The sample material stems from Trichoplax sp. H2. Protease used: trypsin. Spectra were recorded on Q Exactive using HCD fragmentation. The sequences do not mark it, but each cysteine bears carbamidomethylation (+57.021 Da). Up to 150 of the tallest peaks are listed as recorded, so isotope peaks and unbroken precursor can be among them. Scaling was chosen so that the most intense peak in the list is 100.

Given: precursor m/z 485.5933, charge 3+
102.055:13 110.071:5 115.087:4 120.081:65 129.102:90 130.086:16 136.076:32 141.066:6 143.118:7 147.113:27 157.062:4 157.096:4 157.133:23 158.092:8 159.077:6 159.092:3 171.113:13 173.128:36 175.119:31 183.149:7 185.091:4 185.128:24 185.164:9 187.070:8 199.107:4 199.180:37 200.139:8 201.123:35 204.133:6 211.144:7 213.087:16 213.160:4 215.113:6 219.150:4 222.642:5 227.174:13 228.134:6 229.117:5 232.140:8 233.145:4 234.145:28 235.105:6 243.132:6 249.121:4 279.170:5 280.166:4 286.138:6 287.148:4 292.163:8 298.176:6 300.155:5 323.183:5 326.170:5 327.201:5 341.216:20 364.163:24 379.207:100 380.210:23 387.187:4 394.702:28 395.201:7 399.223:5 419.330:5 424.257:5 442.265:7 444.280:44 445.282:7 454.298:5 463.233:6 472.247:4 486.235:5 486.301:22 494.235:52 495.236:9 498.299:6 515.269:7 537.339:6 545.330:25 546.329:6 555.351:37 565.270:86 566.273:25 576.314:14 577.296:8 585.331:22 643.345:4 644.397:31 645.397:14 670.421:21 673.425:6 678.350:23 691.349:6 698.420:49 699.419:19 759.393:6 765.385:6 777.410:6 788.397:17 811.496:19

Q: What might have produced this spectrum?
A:
- YKVADISLADFGR (99%)

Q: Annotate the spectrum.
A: y3 (379.207), y5 (565.270), immonium F (120.081), y4 (494.235), immonium Y (136.076), y1 (175.119), y5 iso1 (566.273), y6 (678.350), y3 iso1 (380.210), y4 iso1 (495.236), y1-NH3 (158.092), y2 (232.140), b5 (577.296), b2 (292.163), y2-NH3 (215.113), y7 (765.385), b7 (777.410), b7-H2O (759.393), int VAD (286.138), int VADI (399.223), int ADI (300.155), int ADIS (387.187)
Further peaks fit a co-eluting peptide: IRVESLLVTPISK [z=3] - y1 (147.113), y2 (234.145), y4 (444.280), b4 (498.299), y5 (545.330), b5 (585.331), y6 (644.397), b6 (698.420), b7 (811.496)